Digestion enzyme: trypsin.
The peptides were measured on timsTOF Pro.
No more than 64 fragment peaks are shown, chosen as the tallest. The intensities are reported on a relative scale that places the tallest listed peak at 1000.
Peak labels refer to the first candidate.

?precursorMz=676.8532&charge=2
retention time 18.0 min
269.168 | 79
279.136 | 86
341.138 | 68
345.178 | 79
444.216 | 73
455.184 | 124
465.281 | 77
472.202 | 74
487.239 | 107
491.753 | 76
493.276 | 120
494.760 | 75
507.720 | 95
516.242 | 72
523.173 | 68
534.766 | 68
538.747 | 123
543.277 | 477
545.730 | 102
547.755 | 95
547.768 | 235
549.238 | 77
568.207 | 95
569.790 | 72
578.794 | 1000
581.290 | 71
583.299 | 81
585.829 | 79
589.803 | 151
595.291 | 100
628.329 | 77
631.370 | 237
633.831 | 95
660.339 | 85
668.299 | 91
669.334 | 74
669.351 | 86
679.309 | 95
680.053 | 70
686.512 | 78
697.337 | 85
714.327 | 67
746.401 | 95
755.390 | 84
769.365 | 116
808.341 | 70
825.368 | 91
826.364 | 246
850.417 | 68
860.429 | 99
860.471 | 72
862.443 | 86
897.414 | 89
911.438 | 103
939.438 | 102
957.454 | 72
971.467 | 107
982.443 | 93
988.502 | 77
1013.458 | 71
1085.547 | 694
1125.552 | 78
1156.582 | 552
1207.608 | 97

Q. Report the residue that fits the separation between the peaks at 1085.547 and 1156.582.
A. Observed 71.035, residue mass 71.037, matched to alanine (A).

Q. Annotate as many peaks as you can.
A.
631.370  y5
746.401  y6 +D
860.429  y7 +N
988.502  y8 +Q
1085.547  y9 +P
543.277  y9++
1156.582  y10 +A
578.794  y10++
628.329  y11++ +V
493.276  b5
971.467  y8-NH3
534.766  y9-NH3++
569.790  y10-H2O++
538.747  b10-NH3++
595.291  b11-NH3++
465.281  a5
455.184  int. PQND

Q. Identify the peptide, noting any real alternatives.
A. PVAPQNDKNEIK
Probability: 99%

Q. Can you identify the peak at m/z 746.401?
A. At m/z 746.401: y6, corresponding to the last 6 residues (DKNEIK), charge 1+.

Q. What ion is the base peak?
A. What appears at m/z 578.794 is y10++, namely the last 10 residues (APQNDKNEIK), charge 2+.

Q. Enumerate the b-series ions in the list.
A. b5.

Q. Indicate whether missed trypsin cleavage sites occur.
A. Missed cleavage count: 1; located after K8.